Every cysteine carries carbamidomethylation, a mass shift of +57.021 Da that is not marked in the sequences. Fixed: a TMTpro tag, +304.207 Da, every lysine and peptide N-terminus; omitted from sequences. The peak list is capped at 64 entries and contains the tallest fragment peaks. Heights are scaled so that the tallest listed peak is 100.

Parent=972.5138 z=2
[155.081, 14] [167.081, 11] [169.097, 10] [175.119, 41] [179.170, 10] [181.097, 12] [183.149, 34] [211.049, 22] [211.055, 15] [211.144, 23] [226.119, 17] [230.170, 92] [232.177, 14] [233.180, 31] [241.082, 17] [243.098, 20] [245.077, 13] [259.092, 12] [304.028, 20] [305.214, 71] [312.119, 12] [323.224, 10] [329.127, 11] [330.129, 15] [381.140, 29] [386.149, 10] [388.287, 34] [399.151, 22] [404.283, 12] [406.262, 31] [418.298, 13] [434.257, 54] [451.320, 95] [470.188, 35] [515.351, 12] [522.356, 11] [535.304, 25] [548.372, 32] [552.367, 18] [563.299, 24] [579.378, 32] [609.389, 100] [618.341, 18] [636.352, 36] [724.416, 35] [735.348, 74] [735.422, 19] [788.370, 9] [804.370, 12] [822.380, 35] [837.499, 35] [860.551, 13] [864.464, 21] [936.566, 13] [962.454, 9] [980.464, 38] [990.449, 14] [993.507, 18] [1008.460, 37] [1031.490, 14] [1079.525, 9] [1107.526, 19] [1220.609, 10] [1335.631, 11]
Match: EEGDSWVLN(+0.98)GTK - almost certain, 99%
Modified residues: deamidation on N9; Elemental formula: C73[13C]14H136N16[15N]4O29; Calculated mass: 1943.0133 Da; Error: -0.1 ppm; Cleavages seen: 10 of 11; Precursor neutral mass: 1943.013 Da
Peaks accounted for:
  305.214 whole tag
  406.262 a1
  434.257 b1
  451.320 y1
  535.304 a2
  552.367 y2
  563.299 b2
  609.389 y3
  724.416 y4
  735.348 b4
  804.370 b5-18
  822.380 b5
  837.499 y5
  936.566 y6
  980.464 a6
  990.449 b6-18
  1008.460 b6
  1079.525 a7
  1107.526 b7
  1220.609 b8
  1335.631 b9

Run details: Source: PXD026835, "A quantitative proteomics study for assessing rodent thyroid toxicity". The sample was sourced from Rattus norvegicus. Cleavage enzyme: trypsin. Instrument: Q Exactive HF, HCD.